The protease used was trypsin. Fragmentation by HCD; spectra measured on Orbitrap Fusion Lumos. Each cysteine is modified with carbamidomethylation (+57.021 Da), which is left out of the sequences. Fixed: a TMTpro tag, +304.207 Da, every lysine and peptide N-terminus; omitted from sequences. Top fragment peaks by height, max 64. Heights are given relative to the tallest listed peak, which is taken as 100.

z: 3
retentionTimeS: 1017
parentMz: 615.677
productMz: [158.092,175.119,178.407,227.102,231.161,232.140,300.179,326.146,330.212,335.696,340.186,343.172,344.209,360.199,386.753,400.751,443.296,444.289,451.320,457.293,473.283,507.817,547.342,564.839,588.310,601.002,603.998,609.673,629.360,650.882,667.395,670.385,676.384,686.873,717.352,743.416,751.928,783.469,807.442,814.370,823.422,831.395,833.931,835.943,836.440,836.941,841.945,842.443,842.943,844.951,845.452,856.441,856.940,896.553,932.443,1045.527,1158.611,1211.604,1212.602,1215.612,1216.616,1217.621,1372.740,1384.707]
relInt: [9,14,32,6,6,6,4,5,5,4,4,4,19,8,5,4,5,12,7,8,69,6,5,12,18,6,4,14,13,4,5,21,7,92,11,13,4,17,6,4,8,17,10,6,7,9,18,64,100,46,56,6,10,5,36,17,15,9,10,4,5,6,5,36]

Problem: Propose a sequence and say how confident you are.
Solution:
1) RPELLTNEDLQGR - near certain, 99%

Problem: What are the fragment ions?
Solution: 158.092 (y1-NH3); 175.119 (y1); 227.102 (PE internal); 231.161 (b1++); 232.140 (y2); 335.696 (b3-NH3++); 340.186 (PEL internal); 343.172 (y3-NH3); 344.209 (b3++); 360.199 (y3); 400.751 (b4++); 457.293 (b5++); 473.283 (y4); 507.817 (b6++); 564.839 (b7++); 588.310 (y5); 609.673 (p-H2O+++); 629.360 (b8++); 670.385 (b3-NH3); 686.873 (b9++); 717.352 (y6); 743.416 (b10++); 783.469 (b4-NH3); 807.442 (b11++); 814.370 (y7-NH3); 831.395 (y7); 896.553 (b5-NH3); 932.443 (y8); 1045.527 (y9); 1158.611 (y10); 1372.740 (b9); 1384.707 (y12)

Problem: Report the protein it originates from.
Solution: Protein arginine N-methyltransferase 7 (PRMT7, Q9NVM4), residues 458 to 470.